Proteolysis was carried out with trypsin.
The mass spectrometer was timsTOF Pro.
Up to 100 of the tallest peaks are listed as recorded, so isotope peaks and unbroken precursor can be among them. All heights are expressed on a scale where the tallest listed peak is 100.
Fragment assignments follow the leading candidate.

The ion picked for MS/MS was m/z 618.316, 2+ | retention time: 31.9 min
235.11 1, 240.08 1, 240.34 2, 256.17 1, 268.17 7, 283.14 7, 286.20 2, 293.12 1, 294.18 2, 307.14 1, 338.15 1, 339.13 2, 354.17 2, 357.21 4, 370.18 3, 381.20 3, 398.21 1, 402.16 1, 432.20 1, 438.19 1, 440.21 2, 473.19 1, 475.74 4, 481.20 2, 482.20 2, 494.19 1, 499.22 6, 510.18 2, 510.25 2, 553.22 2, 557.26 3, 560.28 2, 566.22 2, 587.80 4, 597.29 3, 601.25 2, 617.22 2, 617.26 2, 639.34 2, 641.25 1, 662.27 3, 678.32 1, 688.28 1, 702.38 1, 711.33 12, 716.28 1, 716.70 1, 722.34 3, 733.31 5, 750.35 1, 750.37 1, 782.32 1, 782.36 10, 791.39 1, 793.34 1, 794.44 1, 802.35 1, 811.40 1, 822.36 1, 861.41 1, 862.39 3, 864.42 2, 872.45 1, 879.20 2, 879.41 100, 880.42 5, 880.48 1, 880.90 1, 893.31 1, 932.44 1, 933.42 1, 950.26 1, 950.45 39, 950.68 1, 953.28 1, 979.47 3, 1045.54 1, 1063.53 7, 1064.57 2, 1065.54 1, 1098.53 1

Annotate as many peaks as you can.
y3 +YAK = 381.20 | y4 +E = 510.25 | y5 +S = 597.29 | y6 +N = 711.33 | y7 +A = 782.36 | y8 +P = 879.41 | y8(2+) = 440.21 | y9 +A = 950.45 | y9(2+) = 475.74 | y10 +I = 1063.53 | b4 = 357.21 | b7 +PAN = 639.34 | y8-18 = 861.41 | y8-17 = 862.39 | y9-18 = 932.44 | y9-17 = 933.42 | y10-18 = 1045.54 | b3-18 = 268.17 | int ANSE = 402.16 | int NSEY = 494.19 | int PANSE = 499.22 | int PANSEY = 662.27 | y8 M+1 = 880.42

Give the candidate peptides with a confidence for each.
ATIAPANSEYAK
Assignment confidence: 0.99
Other contenders: none

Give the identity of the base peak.
The m/z 879.41 peak is y8, meaning the last 8 residues (PANSEYAK), charge 1+.